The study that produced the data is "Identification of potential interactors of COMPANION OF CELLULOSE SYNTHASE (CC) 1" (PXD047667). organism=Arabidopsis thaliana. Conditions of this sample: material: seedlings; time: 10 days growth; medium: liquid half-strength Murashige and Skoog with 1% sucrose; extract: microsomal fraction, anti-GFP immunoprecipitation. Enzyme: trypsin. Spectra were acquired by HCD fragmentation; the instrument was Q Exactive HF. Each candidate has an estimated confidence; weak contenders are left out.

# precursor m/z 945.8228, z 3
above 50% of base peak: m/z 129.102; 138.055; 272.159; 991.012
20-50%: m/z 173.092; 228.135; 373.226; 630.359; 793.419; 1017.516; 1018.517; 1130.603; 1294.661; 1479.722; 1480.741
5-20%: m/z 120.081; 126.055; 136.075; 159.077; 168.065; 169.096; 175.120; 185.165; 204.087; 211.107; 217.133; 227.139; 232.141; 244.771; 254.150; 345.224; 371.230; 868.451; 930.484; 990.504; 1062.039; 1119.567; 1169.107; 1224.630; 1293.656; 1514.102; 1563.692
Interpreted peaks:
- 120.081: immonium F
- 136.075: immonium Y
- 159.077: b2
- 169.096: int(AP)
- 175.120: y1
- 228.135: int(VQ)
- 232.141: y2
- 254.150: b3-18
- 272.159: b3
- 345.224: y3
- 371.230: b4
- 373.226: int(PFK)
- 630.359: y6
- 793.419: y7
- 930.484: y8
- 991.012: y16^2+
- 1017.516: y9
- 1018.517: y9 13C
- 1062.039: y18^2+
- 1119.567: y19^2+
- 1130.603: y10
- 1169.107: y20^2+
- 1293.656: y11
- 1479.722: y12
Leading candidate: SAIVQVDAAPFKQ[+0.9840]WYLSHYGVELGR (45%)